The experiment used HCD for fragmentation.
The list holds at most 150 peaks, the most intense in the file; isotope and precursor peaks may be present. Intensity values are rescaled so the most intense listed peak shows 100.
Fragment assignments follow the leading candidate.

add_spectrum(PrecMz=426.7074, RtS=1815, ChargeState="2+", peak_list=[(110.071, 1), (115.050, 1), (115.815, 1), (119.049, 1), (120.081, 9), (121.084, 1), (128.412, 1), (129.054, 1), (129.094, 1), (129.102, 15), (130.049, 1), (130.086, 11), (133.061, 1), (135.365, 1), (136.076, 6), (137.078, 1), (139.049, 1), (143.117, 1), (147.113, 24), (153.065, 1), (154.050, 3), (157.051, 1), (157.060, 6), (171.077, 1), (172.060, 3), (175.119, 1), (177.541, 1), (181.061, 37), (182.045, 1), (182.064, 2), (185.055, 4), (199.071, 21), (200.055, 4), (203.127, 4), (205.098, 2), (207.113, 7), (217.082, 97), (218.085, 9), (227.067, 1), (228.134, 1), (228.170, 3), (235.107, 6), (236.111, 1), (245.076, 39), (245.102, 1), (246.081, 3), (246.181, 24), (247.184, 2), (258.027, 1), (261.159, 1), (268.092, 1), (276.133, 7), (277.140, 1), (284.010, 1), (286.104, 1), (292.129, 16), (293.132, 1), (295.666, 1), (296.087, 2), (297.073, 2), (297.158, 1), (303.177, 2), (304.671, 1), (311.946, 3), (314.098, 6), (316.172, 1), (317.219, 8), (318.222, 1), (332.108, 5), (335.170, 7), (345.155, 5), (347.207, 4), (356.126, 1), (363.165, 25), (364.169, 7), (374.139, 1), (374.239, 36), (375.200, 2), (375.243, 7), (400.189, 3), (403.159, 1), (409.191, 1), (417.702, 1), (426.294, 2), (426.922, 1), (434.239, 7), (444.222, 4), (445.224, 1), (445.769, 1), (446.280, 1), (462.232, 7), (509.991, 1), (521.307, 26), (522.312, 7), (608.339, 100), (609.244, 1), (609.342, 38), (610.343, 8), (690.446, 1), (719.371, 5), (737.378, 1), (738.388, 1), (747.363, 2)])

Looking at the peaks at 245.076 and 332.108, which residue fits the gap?
A residue mass of 87.032, that of serine (S), matches the observed gap of 87.032.

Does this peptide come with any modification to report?
None to report.

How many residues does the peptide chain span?
The peptide has 8 residues.

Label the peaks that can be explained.
120.08 → F immonium
121.08 → F immonium iso1
129.10 → y1-H2O
130.09 → y1-NH3
147.11 → y1
205.10 → internal-FG
207.11 → internal-SF-CO
217.08 → a2
218.09 → a2 iso1
227.07 → b2-H2O
228.13 → internal-GAV
228.17 → y2-H2O
235.11 → internal-SF
236.11 → internal-SF iso1
245.08 → b2
246.08 → b2 iso1
246.18 → y2
247.18 → y2 iso1
261.16 → y5 2+
276.13 → internal-FGA
277.14 → internal-FGA iso1
292.13 → internal-SFG
293.13 → internal-SFG iso1
295.67 → y6-H2O 2+
304.67 → y6 2+
314.10 → b3-H2O
317.22 → y3
318.22 → y3 iso1
332.11 → b3
363.17 → internal-SFGA
364.17 → internal-SFGA iso1
374.24 → y4
375.20 → internal-FGAV
375.24 → y4 iso1
417.70 → precursor-H2O 2+
521.31 → y5
522.31 → y5 iso1
608.34 → y6
609.34 → y6 iso1
610.34 → y6 iso2
719.37 → y7-H2O
737.38 → y7

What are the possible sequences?
DESFGAVK 0.99